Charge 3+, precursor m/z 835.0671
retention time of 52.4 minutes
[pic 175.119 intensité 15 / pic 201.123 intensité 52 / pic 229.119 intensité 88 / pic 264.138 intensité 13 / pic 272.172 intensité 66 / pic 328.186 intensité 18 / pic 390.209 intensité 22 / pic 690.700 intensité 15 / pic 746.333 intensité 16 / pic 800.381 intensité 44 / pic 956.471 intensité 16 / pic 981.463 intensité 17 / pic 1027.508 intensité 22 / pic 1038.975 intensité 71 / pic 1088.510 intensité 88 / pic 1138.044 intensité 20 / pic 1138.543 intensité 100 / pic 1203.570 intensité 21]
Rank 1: VEVVDEERYDIEAK(fo)C(cam)LHNTR [90%]
Elemental formula: C105H167N31O38S
Theoretical neutral mass: 2502.1809 Da
Explained intensity: 77%
Backbone bonds with an ion: 9 of 19
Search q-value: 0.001
Source protein: Troponin I, slow skeletal muscle (Tnni1, Q9WUZ5)
Residues the ladder does not order: V1-E2, E6-R8, Y9-E12, A13-L16, N18-T19
Peak assignments: [(175.119, "y1"), (201.123, "a2"), (229.119, "b2"), (264.138, "y4^2"), (328.186, "b3"), (390.209, "y3"), (956.471, "b8"), (981.463, "y15^2"), (1027.508, "y8"), (1038.975, "y16^2"), (1088.510, "y17^2"), (1138.044, "y18^2"), (1138.543, "y9-H2O")]

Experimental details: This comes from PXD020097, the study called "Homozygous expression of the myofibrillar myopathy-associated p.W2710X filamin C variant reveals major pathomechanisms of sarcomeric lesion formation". The analysed material came from Mus musculus. Experimental condition: material: soleus muscle fiber sarcoplasm, laser-microdissected; extract: tryptic digest. Proteolysis: trypsin. The instrument used was Q Exactive.